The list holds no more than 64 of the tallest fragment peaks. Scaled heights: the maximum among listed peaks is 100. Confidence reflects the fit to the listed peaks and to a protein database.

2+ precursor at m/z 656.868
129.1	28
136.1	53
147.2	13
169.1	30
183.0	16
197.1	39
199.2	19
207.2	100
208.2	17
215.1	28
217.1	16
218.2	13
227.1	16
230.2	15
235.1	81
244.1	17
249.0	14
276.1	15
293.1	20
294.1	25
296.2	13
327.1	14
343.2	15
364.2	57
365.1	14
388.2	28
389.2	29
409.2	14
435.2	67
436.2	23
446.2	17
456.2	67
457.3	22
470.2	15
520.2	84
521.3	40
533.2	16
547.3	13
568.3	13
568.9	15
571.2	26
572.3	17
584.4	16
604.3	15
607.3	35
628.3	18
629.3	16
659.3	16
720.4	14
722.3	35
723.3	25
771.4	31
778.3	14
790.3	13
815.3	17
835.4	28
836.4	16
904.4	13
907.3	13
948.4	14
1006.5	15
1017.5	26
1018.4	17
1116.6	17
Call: VPVLC(cam)DLKPSGK
Conf.: 99%
PTMs: carbamidomethylation on C5
Molecular formula: C58H101N15O17S
Intensity explained: 17%
Bonds covered: 6 of 11
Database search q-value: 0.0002
Taxon: Trichodesmium erythraeum
Observed mass: 1311.721 Da
Order not shown by the fragments: C5-K8, P9-G11
Fragment assignments: b2 at 197.1 | y11^2+ at 607.3 | a2 at 169.1 | y4 at 388.2 | y1-H2O at 129.1 | y9 at 1017.5 | y10 at 1116.6 | y9 M+1 at 1018.4 | b4 at 409.2 | y1 at 147.2 | y8 at 904.4 | b3 at 296.2

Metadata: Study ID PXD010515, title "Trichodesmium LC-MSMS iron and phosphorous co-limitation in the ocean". Sampled organism(s): Trichodesmium erythraeum IMS101. Experimental condition: strain: IMS101. Peptides were generated by digestion with trypsin. The mass spectrometer was Orbitrap Fusion. Low-resolution MS/MS; allow 0.5 m/z on fragment masses.